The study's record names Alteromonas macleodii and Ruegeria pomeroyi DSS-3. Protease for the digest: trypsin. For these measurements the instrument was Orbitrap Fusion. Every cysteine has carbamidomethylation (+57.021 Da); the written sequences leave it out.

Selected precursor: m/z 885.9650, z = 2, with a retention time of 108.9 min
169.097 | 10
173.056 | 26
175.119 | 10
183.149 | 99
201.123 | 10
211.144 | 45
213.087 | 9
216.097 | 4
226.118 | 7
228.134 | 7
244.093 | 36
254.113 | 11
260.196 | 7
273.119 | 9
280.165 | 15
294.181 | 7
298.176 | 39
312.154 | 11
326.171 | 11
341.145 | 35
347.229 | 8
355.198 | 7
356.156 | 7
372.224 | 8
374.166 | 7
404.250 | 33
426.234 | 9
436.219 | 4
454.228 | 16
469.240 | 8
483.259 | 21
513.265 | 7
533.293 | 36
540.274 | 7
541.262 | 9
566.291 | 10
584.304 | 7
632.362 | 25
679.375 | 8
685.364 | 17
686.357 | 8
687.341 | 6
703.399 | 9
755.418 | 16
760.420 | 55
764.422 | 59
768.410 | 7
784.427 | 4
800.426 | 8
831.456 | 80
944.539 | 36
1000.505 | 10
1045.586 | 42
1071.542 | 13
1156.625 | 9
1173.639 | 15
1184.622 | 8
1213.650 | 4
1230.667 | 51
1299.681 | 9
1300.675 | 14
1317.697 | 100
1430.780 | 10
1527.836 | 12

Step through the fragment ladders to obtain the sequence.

Precursor m/z 885.9650 at 2+ works out to 1769.915 Da neutral mass.

y series read C-terminus first; origin at water plus a proton (19.018):
y2 260.196: +241.178 = perhaps K + L/I (order unknown)
y3 347.229: +87.033 = S
y4 404.250: +57.021 = G
y5 533.293: +129.043 = E
y6 632.362: +99.069 = V
y7 703.399: +71.037 = A
y8 760.420: +57.021 = G
y9 831.456: +71.036 = A
y10 944.539: +113.083 = L/I
y11 1045.586: +101.047 = T
y12 1173.639: +128.053 = Q
y13 1230.667: +57.028 = G
y14 1317.697: +87.030 = S
y15 1430.780: +113.083 = L/I
y16 1527.836: +97.056 = P
Taking the last y ion from MH+ leaves 243.09 = perhaps D + Q, or E + N, or G + W (order unknown)

From a start of one proton (1.007), the b ions read from the N-terminal end:
b2 173.056: +172.049 = perhaps D + G (order unknown)
b3 244.093: +71.037 = A
b4 341.145: +97.052 = P
b5 454.228: +113.083 = L/I
b6 541.262: +87.034 = S

The steps fix [gap 172.049]APLSGQTLAGAVEGS[gap 241.178], where a mass stands for residues that they leave open. L = Leu or Ile.

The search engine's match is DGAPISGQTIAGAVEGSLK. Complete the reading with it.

DG weighs 172.048, for the gap of 172.049.
LK weighs 241.179, for the gap of 241.178.
Whole peptide: calculated 1769.916 Da, measured 1769.915.

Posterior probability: 99%
Annotated peaks: 1317.697: y14 | 183.149: internal PI-CO | 831.456: y9 | 764.422: y16++ | 760.420: y8 | 1230.667: y13 | 211.144: internal PI | 1045.586: y11 | 298.176: internal PIS | 533.293: y5 | 244.093: b3 | 944.539: y10 | 341.145: b4 | 404.250: y4 | 173.056: b2 | 632.362: y6 | 483.259: internal PISGQ | 454.228: b5 | 755.418: y16-H2O++ | 1173.639: y12 | 280.165: internal PIS-H2O | 1300.675: y14-NH3 | 1527.836: y16 | 1430.780: y15 | 169.097: internal AP | 201.123: internal IS | 703.399: y7 | 1299.681: y14-H2O | 426.234: a5 | 1156.625: y12-NH3 | 273.119: internal SGQ | 541.262: b6 | 347.229: y3 | 260.196: y2 | 228.134: internal GAV | 584.304: internal PISGQT | 513.265: a6 | 355.198: internal PISG | 374.166: internal SGQT | 226.118: internal GAP | 216.097: a3 | 1213.650: y13-NH3 | 436.219: b5-H2O